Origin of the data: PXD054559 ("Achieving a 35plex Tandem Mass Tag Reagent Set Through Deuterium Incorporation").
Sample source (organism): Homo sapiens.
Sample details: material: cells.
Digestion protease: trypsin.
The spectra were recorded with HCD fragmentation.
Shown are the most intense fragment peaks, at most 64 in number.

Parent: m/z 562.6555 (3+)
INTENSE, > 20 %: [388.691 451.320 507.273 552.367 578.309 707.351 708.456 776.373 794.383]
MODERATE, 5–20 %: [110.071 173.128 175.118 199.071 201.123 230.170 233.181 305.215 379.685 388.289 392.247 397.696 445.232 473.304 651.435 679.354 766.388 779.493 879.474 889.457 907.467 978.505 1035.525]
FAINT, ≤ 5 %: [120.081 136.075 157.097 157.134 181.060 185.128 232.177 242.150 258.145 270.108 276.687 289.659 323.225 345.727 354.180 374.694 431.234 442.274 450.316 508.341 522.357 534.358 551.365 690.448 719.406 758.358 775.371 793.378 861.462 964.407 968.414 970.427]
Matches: {"(+304.21)-SDAESLAGVTK(+304.21)": 0.99}
Modifications: a TMTpro tag on the N-terminus and a TMTpro tag on K11
Molecular formula: C60[13C]14H126N14[15N]4O25
Precursor error: -2.7 ppm
Intensity explained: 77%
Bonds covered: 10 of 10
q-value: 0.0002
Protein's organism: Homo sapiens
Observed mass: 1684.945 Da
Ions assigned: [(157.097, "int GV"), (157.134, "int LA-CO"), (173.128, "int SL-CO"), (185.128, "int LA"), (201.123, "int SL"), (242.150, "int LAG"), (258.145, "int GVT"), (276.687, "y2++"), (305.215, "tag ion"), (345.727, "y4-H2O++"), (392.247, "b1"), (451.320, "y1"), (507.273, "b2"), (534.358, "y2-H2O"), (552.367, "y2"), (578.309, "b3"), (651.435, "y3"), (679.354, "a4"), (690.448, "y4-H2O"), (707.351, "b4"), (708.456, "y4"), (766.388, "a5"), (776.373, "b5-H2O"), (779.493, "y5"), (794.383, "b5"), (879.474, "a6"), (889.457, "b6-H2O"), (907.467, "b6"), (978.505, "b7"), (1035.525, "b8")]